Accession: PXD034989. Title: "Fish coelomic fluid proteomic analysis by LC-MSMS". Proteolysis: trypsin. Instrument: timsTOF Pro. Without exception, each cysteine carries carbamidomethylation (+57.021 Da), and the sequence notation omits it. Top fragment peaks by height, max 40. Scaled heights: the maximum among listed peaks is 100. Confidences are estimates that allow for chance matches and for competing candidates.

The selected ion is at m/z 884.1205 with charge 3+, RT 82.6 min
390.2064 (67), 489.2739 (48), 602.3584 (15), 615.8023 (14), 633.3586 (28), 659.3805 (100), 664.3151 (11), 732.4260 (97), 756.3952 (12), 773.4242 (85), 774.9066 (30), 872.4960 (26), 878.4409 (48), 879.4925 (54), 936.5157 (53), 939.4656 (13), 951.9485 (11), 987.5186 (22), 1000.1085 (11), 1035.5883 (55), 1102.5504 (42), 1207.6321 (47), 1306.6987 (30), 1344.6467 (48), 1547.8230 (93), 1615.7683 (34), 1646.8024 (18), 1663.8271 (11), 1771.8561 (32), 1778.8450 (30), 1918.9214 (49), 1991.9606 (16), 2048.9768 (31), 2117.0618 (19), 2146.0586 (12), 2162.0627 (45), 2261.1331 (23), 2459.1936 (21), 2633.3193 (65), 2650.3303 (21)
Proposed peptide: KLDLYVFGVGDVNQDDVNGLVSQR
P(correct): 0.99
Explained intensity: 86%
Cleavages seen: 16 of 23
Order taken from the database: K1-Y5, G10-D11, S22-R24
Fragment assignments: y3 (390.2064), y4 (489.2739), y5 (602.3584), y6 (659.3805), y7 (773.4242), y8 (872.4960), y9 (987.5186), y10 (1102.5504), y11(2+) (615.8023), y12 (1344.6467), y15 (1615.7683), y17 (1771.8561), y18 (1918.9214), b5 (633.3586), b6 (732.4260), b7 (879.4925), b8 (936.5157), b9 (1035.5883), b11 (1207.6321), b12 (1306.6987), b14(2+) (774.9066), b15 (1663.8271), b16 (1778.8450), b17(2+) (939.4656), b18 (1991.9606), b19 (2048.9768), b20 (2162.0627), b21 (2261.1331), y7-NH3 (756.3952), y12-NH3(2+) (664.3151), b15-NH3 (1646.8024), b23-NH3 (2459.1936), p-NH3(3+) (878.4409), p (2650.3303)